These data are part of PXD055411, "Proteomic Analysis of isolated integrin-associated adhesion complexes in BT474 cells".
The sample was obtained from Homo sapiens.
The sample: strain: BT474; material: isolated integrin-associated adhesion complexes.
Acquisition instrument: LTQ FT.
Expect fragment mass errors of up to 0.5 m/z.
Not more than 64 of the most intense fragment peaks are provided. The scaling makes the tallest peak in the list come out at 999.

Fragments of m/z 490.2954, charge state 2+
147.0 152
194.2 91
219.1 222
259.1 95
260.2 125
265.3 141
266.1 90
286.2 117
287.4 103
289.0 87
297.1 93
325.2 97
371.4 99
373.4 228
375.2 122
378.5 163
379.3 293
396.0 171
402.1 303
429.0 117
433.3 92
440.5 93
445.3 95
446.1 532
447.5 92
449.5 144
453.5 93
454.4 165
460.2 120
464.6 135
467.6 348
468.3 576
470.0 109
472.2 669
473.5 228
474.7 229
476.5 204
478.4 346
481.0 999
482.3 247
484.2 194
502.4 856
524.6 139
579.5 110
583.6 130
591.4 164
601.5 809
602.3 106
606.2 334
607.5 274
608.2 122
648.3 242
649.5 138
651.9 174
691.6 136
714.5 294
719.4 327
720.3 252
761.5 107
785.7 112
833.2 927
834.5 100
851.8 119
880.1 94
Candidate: VLPAPEP[+15.9949]LK
Certainty: 0.25
Lower-ranked matches: AGHLLDLLK (prob. 0.20); VLP[+15.9949]APEPLK (prob. 0.10); something else (prob. 0.45)
Precursor neutral mass: 978.576 Da
What each peak is under the best match:
481.0,precursor-18^2+
502.4,y4
478.4,b5
373.4,y3
147.0,y1
260.2,y2